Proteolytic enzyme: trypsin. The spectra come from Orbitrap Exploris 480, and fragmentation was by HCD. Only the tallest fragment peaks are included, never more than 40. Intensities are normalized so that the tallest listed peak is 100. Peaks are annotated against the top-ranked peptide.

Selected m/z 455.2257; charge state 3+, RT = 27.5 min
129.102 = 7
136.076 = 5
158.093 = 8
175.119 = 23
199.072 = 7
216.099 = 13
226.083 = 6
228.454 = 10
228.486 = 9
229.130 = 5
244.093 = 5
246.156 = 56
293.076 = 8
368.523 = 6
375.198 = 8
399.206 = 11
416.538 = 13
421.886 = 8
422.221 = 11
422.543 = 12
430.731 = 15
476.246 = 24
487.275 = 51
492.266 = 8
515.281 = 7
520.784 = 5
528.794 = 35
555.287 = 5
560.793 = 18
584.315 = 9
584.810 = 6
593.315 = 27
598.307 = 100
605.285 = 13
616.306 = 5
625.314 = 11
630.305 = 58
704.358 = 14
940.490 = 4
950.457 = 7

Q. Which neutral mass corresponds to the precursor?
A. First m/z − 1.00728, then × 3: 1362.655 Da.

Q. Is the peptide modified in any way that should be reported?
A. Yes, it carries oxidation on M3.

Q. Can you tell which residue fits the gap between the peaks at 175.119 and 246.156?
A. Spacing 71.037 -> alanine (A), residue mass 71.037.

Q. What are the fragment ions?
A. y1-NH3 158.093, y1 175.119, a2 216.099, b2-H2O 226.083, y2-NH3 229.130, b2 244.093, y2 246.156, y3 375.198, y7-NH3^2 422.221, y7^2 430.731, y4 476.246, y8^2 487.275, y9-CH4SO^2 528.794, y9^2 560.793, y10-CH4SO^2 593.315, y5 605.285, y10-H2O^2 616.306, y10^2 625.314, y6 704.358

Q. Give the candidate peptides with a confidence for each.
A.
* NEM[+15.9949]LRVETEAR	0.99

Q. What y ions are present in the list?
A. y1, y2, y3, y4, y5, y6, y7, y8, y9 and y10.

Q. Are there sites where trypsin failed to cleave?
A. Yes, 1: after R5.